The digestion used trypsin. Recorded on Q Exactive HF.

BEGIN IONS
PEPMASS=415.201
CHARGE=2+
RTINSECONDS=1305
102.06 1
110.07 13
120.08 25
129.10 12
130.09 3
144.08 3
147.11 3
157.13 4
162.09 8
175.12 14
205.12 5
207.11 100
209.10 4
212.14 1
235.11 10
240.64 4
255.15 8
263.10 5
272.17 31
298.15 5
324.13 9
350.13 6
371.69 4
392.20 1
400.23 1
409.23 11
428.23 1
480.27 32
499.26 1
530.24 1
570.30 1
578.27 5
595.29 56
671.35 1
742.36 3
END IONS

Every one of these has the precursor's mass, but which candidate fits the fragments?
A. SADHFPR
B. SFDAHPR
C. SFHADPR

Candidate B. b and y ion matches: 4 for A, 11 for B and 7 for C.

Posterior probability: 0.99
Assignments:
m/z 110.07: imm. H
m/z 120.08: imm. F
m/z 175.12: y1
m/z 207.11: a2
m/z 209.10: int. AH
m/z 235.11: b2
m/z 240.64: y4²⁺
m/z 255.15: y2-NH3
m/z 263.10: int. FD
m/z 272.17: y2
m/z 298.15: y5²⁺
m/z 324.13: int. DAH
m/z 350.13: b3
m/z 371.69: y6²⁺
m/z 392.20: y3-NH3
m/z 409.23: y3
m/z 480.27: y4
m/z 578.27: y5-NH3
m/z 595.29: y5
m/z 742.36: y6